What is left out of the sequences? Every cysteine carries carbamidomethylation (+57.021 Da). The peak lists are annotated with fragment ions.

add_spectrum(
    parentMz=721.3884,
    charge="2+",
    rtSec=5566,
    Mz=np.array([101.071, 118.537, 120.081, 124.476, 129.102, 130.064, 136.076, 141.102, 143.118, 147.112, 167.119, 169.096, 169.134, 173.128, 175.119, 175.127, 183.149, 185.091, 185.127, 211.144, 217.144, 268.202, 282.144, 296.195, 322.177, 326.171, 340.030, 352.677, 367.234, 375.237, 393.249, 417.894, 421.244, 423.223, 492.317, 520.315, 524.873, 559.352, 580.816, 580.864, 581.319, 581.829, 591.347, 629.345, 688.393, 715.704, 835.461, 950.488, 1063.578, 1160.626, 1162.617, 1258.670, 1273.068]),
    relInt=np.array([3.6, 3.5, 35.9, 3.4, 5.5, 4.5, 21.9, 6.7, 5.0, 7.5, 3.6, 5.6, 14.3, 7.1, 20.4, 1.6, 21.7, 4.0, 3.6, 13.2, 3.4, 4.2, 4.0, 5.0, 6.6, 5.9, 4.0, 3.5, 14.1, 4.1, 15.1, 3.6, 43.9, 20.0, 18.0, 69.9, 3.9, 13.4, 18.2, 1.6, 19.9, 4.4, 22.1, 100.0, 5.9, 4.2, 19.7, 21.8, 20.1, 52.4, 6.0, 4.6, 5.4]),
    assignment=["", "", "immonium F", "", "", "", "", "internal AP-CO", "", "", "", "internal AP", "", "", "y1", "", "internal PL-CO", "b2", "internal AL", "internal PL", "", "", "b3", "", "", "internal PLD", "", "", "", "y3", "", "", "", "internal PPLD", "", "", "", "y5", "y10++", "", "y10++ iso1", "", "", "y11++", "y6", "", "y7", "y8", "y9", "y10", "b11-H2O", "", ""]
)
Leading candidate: (ac)-AAPPLDFEALLSR [very high]
Modifications: acetylation on the N-terminus
Theoretical neutral mass: 1440.7613 Da
Matched intensity: 57%
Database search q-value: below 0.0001
Species: Phaeodactylum tricornutum
Measured neutral mass: 1440.762 Da

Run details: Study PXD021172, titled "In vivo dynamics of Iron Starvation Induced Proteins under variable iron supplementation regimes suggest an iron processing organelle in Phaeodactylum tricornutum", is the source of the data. The analysed material came from Phaeodactylum tricornutum. Sample details: material: cells. Proteins were subjected to digestion with trypsin. Instrument = Q Exactive Plus.